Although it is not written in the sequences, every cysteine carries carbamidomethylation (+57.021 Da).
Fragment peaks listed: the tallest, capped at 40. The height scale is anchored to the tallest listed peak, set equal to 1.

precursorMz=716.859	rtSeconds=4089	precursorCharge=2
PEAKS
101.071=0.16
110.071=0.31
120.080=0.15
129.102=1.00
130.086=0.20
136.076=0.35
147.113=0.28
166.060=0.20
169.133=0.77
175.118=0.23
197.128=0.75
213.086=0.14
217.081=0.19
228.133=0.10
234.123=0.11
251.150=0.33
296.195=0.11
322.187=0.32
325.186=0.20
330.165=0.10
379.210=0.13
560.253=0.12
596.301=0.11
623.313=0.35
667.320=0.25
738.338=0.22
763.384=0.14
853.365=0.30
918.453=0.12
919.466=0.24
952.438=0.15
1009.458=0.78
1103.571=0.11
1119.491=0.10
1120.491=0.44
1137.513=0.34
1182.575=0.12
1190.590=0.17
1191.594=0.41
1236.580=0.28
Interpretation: VPVQGVDDTAEFR - secure
Modifications: none
Formula: C62H97N17O22
Share of listed intensity explained: 58%
Bonds covered: 10 of 12
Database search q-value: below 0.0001
From protein: MYH9s (MEDL_12485, A0A8S3QQ76)
Measured neutral mass: 1431.703 Da
Matched peaks: immonium Q at 101.071; immonium F at 120.080; a2 at 169.133; y1 at 175.118; b2 at 197.128; int DT at 217.081; int VQ at 228.133; b3 at 296.195; y2 at 322.187; int PVQ at 325.186; y10-H2O 2+ at 560.253; int PVQGVD at 596.301; y5 at 623.313; y12 2+ at 667.320; y6 at 738.338; y7 at 853.365; y8 at 952.438; y9 at 1009.458; y10-NH3 at 1120.491; y10 at 1137.513; y11 at 1236.580

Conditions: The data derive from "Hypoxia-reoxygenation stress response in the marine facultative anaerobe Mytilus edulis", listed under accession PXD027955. The sample under study is from Mytilus edulis. Conditions of this sample: material: digestive gland mitochondria; extract: phosphoprotein enrichment; treatment: hypoxia-reoxygenation (10 min anoxia, 15 min reoxygenation). The protease used was trypsin. The measurements were made on Q Exactive.